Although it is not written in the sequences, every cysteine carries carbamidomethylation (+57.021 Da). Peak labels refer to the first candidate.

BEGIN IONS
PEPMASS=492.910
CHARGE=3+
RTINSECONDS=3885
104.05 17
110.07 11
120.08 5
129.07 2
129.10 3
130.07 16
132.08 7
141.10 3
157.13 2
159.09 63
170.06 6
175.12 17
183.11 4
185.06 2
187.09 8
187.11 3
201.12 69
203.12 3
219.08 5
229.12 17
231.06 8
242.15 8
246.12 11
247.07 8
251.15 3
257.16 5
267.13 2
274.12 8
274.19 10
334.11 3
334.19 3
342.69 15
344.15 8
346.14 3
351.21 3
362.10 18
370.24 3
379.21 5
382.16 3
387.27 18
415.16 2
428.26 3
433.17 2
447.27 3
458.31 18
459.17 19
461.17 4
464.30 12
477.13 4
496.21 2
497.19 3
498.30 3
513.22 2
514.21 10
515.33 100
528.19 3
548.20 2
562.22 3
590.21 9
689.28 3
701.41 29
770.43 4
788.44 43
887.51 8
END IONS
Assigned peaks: y(1) +R 175.12, y(2) +V 274.19, y(3) +L 387.27, y(4) +A 458.31, y(5) +G 515.33, y(6) +W 701.41, y(6)(2+) 351.21, y(7) +S 788.44, y(8) +V 887.51, b(2) +DL 229.12, b(3) +D 344.15, b(4) +D 459.17, b(5) +M 590.21, b(6) +V 689.28, y(2)-NH3 257.16, y(3)-NH3 370.24, y(5)-NH3 498.30, y(6)-NH3(2+) 342.69, y(7)-H2O 770.43, a(2) 201.12, a(5) 562.22, GA internal 129.07, VS internal 187.11, DM-CO internal 219.08, DD internal 231.06, GAL internal 242.15, SW-CO internal 246.12, DM internal 247.07, SW internal 274.12, DMV internal 346.14, DDM internal 362.10, DMVS internal 433.17, DDMV internal 461.17, imm. M 104.05, imm. W 159.09
Best match: DLDDMVSWGALVR 0.99
Mods: none; Elemental formula: C64H101N17O21S; Calculated mass: 1475.7079 Da; Intensity explained: 81%; Cleavages seen: 11 of 12; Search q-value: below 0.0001; Organism: Cupriavidus necator; Residues the ladder does not order: D1-L2

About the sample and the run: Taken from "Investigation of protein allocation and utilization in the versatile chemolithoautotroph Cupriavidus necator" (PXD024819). Derived from Cupriavidus necator H16. The study asks how the chemolithoautotroph Cupriavidus necator H16 allocates its proteome across growth conditions. Cells were grown in chemostats limited by fructose, formate, succinate or ammonium, with the dilution (growth) rate raised stepwise from 0.05 to 0.25 per hour. Steady-state proteomes were quantified label-free and used to constrain a resource balance analysis model. Bead-beating lysis in urea/TEAB, DTT reduction, chloroacetamide alkylation, Lys-C and trypsin digestion, SPE cleanup; nanoLC C18 (50 cm) 90 min gradient on Q Exactive HF, data-dependent top-8 acquisition, label-free. Sample conditions: strain: H16 (DSM 428); genome: GCA_000009285.2; material: whole cells; setting: chemostat steady state; medium: minimal medium, ammonium limitation (fructose carbon source); dilution rate: 0.25 per hour. Protein digestion was performed with trypsin. The measurements used Q Exactive HF as the mass spectrometer and HCD for fragmentation.